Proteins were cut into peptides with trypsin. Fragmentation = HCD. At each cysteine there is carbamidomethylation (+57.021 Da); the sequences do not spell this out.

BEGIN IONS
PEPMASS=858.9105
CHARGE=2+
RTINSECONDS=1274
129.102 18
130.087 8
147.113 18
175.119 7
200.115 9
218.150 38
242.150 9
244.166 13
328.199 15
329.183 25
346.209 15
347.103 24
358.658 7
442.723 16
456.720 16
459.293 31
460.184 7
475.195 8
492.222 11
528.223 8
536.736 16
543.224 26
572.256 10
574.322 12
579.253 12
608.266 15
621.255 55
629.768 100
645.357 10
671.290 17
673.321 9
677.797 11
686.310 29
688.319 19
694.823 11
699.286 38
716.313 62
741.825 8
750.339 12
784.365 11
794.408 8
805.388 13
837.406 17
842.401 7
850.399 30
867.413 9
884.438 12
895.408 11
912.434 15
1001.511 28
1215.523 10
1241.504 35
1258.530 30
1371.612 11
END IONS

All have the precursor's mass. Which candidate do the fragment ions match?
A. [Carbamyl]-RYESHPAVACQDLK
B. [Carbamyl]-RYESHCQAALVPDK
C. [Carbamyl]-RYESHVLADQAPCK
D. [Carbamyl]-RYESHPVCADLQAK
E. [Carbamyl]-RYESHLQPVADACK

Option D, [Carbamyl]-RYESHPVCADLQAK. b and y ions matched in the spectrum: 6 for A, 6 for B, 6 for C, 21 for D and 6 for E.

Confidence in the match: high, 99%
Peak assignments: y_1-H2O at 129.102, y_1-NH3 at 130.087, y_1 at 147.113, b_1 at 200.115, y_2 at 218.150, int LQ at 242.150, y_3-H2O at 328.199, y_3-NH3 at 329.183, y_3 at 346.209, int CAD at 347.103, b_7²⁺ at 456.720, y_4 at 459.293, int CADL at 460.184, b_3-NH3 at 475.195, b_3 at 492.222, b_8-NH3²⁺ at 528.223, b_8²⁺ at 536.736, int PVCAD at 543.224, b_9²⁺ at 572.256, y_5 at 574.322, b_4 at 579.253, b_10-NH3²⁺ at 621.255, b_10²⁺ at 629.768, y_6 at 645.357, b_11-NH3²⁺ at 677.797, b_11²⁺ at 686.310, a_5 at 688.319, b_5-NH3 at 699.286, b_5 at 716.313, b_12-NH3²⁺ at 741.825, b_12²⁺ at 750.339, y_7 at 805.388, prec-NH3²⁺ at 850.399, a_7 at 884.438, b_7-NH3 at 895.408, b_7 at 912.434, y_9 at 1001.511, b_10-NH3 at 1241.504, b_10 at 1258.530, b_11 at 1371.612